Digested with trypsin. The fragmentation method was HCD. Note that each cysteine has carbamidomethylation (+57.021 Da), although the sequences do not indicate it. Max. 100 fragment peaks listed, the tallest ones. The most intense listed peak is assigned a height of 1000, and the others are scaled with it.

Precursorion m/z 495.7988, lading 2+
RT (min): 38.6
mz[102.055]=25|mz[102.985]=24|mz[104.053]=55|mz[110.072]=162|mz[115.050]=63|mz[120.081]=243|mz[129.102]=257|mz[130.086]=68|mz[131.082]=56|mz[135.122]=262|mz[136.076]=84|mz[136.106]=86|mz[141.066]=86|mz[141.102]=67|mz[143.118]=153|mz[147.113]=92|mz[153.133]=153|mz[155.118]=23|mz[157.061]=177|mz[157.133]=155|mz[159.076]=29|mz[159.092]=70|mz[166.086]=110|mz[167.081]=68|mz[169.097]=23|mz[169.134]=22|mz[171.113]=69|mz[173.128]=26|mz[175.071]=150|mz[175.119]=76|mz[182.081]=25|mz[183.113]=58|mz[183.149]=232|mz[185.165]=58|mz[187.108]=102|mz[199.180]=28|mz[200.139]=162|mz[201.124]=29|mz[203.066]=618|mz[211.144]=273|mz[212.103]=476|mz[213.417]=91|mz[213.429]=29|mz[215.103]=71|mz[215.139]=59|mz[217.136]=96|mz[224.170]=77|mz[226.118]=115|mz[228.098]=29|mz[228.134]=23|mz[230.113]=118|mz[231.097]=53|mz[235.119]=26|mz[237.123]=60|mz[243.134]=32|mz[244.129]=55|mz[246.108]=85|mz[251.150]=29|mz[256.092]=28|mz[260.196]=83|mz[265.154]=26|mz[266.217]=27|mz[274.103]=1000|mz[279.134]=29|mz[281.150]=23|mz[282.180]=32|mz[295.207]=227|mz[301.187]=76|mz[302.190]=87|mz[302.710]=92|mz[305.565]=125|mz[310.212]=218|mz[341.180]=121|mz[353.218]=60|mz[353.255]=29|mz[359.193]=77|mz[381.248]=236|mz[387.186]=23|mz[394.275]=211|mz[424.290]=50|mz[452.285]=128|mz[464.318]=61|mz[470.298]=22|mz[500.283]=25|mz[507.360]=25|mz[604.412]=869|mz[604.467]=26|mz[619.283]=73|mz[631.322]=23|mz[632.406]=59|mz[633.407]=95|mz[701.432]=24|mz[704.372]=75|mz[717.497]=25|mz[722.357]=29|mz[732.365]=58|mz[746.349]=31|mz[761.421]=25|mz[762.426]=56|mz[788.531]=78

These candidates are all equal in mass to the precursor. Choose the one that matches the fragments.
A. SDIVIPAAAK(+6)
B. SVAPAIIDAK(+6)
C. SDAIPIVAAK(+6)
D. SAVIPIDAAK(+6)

Option C.

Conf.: near certain, 99%
Fragment ions:
135.122 y1-H2O
136.106 y1-NH3
153.133 y1
175.071 a2
203.066 b2
224.170 y2
246.108 a3
256.092 b3-H2O
274.103 b3
282.180 int. AIP
295.207 y3
302.710 y6^2
310.212 int. PIV
359.193 a4
381.248 int. PIVA
387.186 b4
394.275 y4
452.285 y9^2
507.360 y5
604.412 y6
717.497 y7
788.531 y8